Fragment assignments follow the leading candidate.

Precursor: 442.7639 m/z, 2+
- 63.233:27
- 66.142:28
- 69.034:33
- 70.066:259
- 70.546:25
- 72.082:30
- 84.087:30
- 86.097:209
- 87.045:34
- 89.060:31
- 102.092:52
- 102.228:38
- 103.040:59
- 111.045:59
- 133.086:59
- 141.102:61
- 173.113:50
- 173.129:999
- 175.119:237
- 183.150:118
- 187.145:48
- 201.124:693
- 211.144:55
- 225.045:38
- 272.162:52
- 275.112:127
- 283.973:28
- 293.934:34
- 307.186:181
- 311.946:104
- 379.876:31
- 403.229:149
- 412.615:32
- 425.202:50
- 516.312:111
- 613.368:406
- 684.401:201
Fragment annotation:
mz,ion
70.066,imm P
86.097,imm L/I
173.129,a2
175.119,y1
183.150,int(PL-CO)
201.124,b2
211.144,int(PL)
272.162,b3
307.186,y5 2+
403.229,y3
516.312,y4
613.368,y5
684.401,y6
Proposed sequence: SLAPLLDR, confident, 99%
Modified residues: none
Chemical formula: C39H69N11O12
Theoretical neutral mass: 883.5127 Da
Matched intensity: 77%
Protein match: 10 kDa heat shock protein (BJF96_g10250, A0A2J8FH38)
Protein's organism: Verticillium dahliae
Precursor neutral mass: 883.513 Da
Residues the ladder does not order: S1-L2, L6-D7

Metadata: The biological source of the sample is Verticillium dahliae JR2. Mycelium grown 5 days in potato dextrose medium; protein extraction, GFP-Trap agarose pull-down, chloroform-methanol extraction, trypsin digest with RapiGest, StageTip cleanup; nanoLC-MS/MS on Q Exactive HF (HCD), MaxQuant/Perseus label-free analysis. Conditions of this sample: strain: JR2; material: mycelium; medium: potato dextrose medium; time: 5 days growth; extract: GFP-Trap pull-down eluate. Digestion protease: trypsin. Acquisition was done on Q Exactive HF. Fragment peaks have been charge-reduced to 1+ wherever their charge could be determined.